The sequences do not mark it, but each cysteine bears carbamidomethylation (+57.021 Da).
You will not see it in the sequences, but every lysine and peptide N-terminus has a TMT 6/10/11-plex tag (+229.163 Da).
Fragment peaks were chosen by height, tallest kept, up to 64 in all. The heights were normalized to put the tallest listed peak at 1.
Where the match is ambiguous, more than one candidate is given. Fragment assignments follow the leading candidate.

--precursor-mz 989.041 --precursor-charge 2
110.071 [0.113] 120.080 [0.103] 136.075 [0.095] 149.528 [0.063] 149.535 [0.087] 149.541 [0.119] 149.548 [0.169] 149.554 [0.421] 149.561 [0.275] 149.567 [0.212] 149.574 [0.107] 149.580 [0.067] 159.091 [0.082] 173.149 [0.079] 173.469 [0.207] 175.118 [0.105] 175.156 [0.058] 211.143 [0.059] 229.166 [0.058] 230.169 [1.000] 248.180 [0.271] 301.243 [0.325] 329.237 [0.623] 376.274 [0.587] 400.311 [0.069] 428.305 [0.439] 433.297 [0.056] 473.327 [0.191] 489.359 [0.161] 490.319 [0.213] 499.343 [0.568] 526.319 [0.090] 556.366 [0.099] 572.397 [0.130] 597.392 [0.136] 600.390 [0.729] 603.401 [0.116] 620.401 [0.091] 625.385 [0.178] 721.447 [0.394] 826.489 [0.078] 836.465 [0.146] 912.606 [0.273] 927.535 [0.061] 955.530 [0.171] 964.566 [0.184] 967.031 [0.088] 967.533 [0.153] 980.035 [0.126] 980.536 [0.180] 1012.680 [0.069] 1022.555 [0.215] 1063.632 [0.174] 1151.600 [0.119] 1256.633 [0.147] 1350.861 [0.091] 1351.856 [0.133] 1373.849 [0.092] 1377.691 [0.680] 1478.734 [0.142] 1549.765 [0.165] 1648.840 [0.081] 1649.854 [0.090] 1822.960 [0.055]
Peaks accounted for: 159.091 = imm. W, 230.169 = tag ion, 301.243 = a1, 329.237 = b1, 376.274 = y1, 400.311 = a2, 428.305 = b2, 489.359 = y2, 499.343 = b3, 572.397 = a4, 600.390 = b4, 620.401 = y3, 721.447 = y4, 826.489 = b6, 836.465 = y5, 927.535 = a7, 955.530 = b7, 980.035 = precursor-18^2+, 980.536 = precursor-18^2+ 13C, 1022.555 = y6, 1151.600 = y7, 1256.633 = b9, 1377.691 = y9, 1478.734 = y10, 1549.765 = y11, 1648.840 = y12, 1649.854 = y12 13C
Putative peptide: VVATPEEWDTMLK [very high]
PTMs: only the fixed ones; Elemental formula: C84[13C]8H147N17[15N]2O26S; Share of listed intensity explained: 60%; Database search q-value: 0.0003; Protein match: NTF2 domain-containing protein (CTHT_0065500, G0SG92); Position in protein: 56-68; Measured neutral mass: 1976.067 Da; Order taken from the database: P5-E6

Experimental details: The sample was prepared from Thermochaetoides thermophila. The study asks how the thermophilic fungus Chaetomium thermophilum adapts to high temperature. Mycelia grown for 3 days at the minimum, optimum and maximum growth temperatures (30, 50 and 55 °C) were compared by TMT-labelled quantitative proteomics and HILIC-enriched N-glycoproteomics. Sample conditions: strain: CGMCC 3.17990; material: mycelium; medium: CCM medium; time: 3 days growth; temperature: 30, 50 and 55 °C mixed in one TMT set; fraction: 17. Enzyme: trypsin. Which instrument and fragmentation? Q Exactive Plus and HCD.